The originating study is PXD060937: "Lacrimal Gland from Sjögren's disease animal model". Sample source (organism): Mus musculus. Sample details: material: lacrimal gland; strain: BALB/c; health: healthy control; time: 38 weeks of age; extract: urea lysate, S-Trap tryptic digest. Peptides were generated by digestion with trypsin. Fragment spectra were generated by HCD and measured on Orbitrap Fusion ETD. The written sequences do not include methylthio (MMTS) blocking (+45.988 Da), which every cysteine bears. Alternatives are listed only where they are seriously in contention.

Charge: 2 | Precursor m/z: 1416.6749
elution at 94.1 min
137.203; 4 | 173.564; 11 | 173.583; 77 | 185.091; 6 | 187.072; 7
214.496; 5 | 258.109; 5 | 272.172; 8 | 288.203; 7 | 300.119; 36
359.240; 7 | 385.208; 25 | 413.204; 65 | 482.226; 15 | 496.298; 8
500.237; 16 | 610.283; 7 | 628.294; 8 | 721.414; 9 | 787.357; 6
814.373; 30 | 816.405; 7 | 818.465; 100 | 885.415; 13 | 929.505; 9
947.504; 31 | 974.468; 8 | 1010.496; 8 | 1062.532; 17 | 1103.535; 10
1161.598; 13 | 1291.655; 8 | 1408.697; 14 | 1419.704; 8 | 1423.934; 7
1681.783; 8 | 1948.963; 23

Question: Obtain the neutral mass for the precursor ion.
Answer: Mass (neutral) 2831.335 Da, computed as (m/z − 1.00728) × 2.

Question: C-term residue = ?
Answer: Arginine, written R.

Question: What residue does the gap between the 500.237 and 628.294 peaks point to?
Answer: A gap of 128.057 fits glutamine (Q), residue mass 128.059.

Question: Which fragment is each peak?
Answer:
288.203	y2
359.240	y3
496.298	y4
721.414	y6
818.465	y7
947.504	y8
1062.532	y9
1161.598	y10
974.468	y17 2+
185.091	b2
300.119	b3
413.204	b4
500.237	b5
628.294	b6
814.373	b7
885.415	b8
929.505	y8-H2O
482.226	b5-H2O
610.283	b6-H2O
385.208	a4
187.072	AD internal
258.109	QE internal

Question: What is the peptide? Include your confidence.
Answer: (+42.01)-AADISQWAGPLCLQEVDEPPQHALR
Certainty: 0.99

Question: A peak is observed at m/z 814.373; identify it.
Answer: The signal at m/z 814.373 is annotated b7: the first 7 residues (AADISQW), charge 1+.

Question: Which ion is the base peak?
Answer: For m/z 818.465, the assignment is y7: the last 7 residues (PPQHALR), charge 1+.

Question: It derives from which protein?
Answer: Phosphatidylethanolamine-binding protein 1 (Pebp1, P70296), residues 2 to 26.

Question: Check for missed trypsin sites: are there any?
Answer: No site was missed.